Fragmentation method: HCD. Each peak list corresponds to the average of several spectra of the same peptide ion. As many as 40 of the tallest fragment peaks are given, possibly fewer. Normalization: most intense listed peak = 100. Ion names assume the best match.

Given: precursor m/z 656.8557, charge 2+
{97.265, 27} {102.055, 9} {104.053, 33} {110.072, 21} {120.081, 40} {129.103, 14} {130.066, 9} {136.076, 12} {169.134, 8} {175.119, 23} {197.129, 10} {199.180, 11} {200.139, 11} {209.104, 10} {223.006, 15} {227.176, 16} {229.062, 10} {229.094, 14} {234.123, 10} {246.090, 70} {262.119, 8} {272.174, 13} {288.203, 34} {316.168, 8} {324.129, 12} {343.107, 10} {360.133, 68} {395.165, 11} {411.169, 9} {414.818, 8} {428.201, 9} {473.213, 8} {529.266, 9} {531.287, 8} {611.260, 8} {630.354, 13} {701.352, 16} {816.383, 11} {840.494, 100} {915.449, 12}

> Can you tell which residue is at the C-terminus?
The residue is arginine (R).

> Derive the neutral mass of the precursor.
1311.697 Da, the result of (m/z minus 1.00728) times 2.

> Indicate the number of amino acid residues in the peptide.
Its length is 11 residues.

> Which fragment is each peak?
175.119 [y1 +R], 288.203 [y2 +L], 630.354 [y5 +LND], 840.494 [y7 +PL], 246.090 [b2 +MN], 360.133 [b3 +N], 473.213 [b4 +L], 229.062 [b2-NH3], 343.107 [b3-NH3], 199.180 [internal LL-CO], 227.176 [internal LL], 229.094 [internal NN], 104.053 [imm M]

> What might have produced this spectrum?
MNNLPLLNDLR
Probability: 0.99
Alternative assignments: -